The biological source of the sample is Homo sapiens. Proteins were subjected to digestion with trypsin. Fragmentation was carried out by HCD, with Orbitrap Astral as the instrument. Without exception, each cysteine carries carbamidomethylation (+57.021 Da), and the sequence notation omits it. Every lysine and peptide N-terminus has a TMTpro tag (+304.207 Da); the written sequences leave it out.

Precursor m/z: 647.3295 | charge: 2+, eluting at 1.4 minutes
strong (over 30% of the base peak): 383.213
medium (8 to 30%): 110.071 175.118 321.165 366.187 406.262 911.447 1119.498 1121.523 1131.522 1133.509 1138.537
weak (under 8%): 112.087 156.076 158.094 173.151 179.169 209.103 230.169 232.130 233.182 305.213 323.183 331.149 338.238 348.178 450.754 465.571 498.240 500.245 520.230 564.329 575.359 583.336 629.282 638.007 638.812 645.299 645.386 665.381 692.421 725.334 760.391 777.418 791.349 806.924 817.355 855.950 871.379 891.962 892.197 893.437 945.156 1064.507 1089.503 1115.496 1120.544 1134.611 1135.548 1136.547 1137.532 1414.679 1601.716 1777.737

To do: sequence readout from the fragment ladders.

From precursor m/z 647.3295 and charge 2+, the neutral mass comes to 1292.644 Da.

y ions read from the C-terminal end; the starting point is water plus a proton (19.018):
y1 175.118: +156.100 = R
y3 383.213: +208.095 = possibly A + H (order not shown)
y4 498.240: +115.027 = D
y5 629.282: +131.042 = M
y7 817.355: +188.073 = possibly G + M, or S + T (order not shown)
The whole peptide (MH+) lies 476.30 above the last y ion, matching possibly A + T, after taking off the terminal +304.21 (order not shown)

The b ladder begins at 1.007 (a proton) and is read from the N-terminus:
b1 406.262: +405.255 = T with the terminal +304.21
b3 564.329: +158.067 = possibly A + S, or G + T (order not shown)
b4 665.381: +101.052 = T
b6 911.447: +246.066 = possibly D + M (order not shown)
From the last b ion up to MH+ less water: 364.19 = an unresolved gap

From b 406.262, y 817.355 and the neutral mass: 71.04 = A
From b 564.329, y 817.355 and the neutral mass: 87.02 = S

These steps get as far as TASTMD(208.095 Da)R, leaving the gaps open.

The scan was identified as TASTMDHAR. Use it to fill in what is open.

208.095: HA, 208.096 by calculation
The whole peptide comes to 1292.647 Da, against 1292.644 measured.

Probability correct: 99%
Explained peaks:
y1 +R	175.118
y3 +HA	383.213
y4 +D	498.240
y5 +M	629.282
y7 +ST	817.355
b1 +T	406.262
b3 +AS	564.329
b4 +T	665.381
b6 +MD	911.447
y1-NH3	158.094
y3-NH3	366.187
y8-NH3	871.379
b6-H2O	893.437
p-NH3²⁺	638.812
int HA	209.103
H immonium	110.071
R-NH3 immonium	112.087
intact tag	305.213